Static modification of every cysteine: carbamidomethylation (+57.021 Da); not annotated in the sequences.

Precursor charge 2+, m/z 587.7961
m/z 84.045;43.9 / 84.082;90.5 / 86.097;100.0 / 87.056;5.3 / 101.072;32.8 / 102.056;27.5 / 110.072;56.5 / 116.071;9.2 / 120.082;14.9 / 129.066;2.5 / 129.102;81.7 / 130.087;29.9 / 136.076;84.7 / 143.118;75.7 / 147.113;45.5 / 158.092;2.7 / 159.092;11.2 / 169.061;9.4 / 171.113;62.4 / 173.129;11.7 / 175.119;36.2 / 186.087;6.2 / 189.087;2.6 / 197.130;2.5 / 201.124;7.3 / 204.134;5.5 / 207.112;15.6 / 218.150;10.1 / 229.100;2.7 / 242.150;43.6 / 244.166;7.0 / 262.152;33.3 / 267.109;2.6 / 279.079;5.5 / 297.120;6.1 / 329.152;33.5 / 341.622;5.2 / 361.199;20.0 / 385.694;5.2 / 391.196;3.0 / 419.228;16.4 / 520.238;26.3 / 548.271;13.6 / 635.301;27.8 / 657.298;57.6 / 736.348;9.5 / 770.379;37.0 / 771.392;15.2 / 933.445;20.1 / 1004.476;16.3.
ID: GLAYLHEESR (prob. 99%)
Elemental formula: C51H79N15O17 | Theoretical neutral mass: 1173.5778 Da | Precursor error: -0.2 ppm | Bonds covered: 8 of 9 | Observed mass: 1173.578 Da | Residues whose order the peaks leave open: G1-L2
Peak labels: 86.097 is immonium L/I, 136.076 is immonium Y, 143.118 is a2, 171.113 is b2, 657.298 is y5, 110.072 is immonium H, 84.045 is immonium E-18, 242.150 is b3, 770.379 is y6, 175.119 is y1, 329.152 is y5^2, 262.152 is y2, 102.056 is immonium E, 520.238 is y4, 933.445 is y7, 1004.476 is y8, 385.694 is y6^2, 391.196 is y3, 158.092 is y1-17, 267.109 is internal HE

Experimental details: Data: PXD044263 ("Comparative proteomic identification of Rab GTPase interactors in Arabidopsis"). Material from Arabidopsis thaliana was analysed. Sample conditions: strain: Col-0; material: roots; treatment: naphthyl acetic acid; dose: 5 µM; time: 3 days after treatment (17 days growth); medium: 0.3x Murashige and Skoog, 1% sucrose, liquid; extract: anti-GFP co-immunoprecipitation of crosslinked microsomes. Proteolytic enzyme: trypsin. The mass spectrometer was Q Exactive.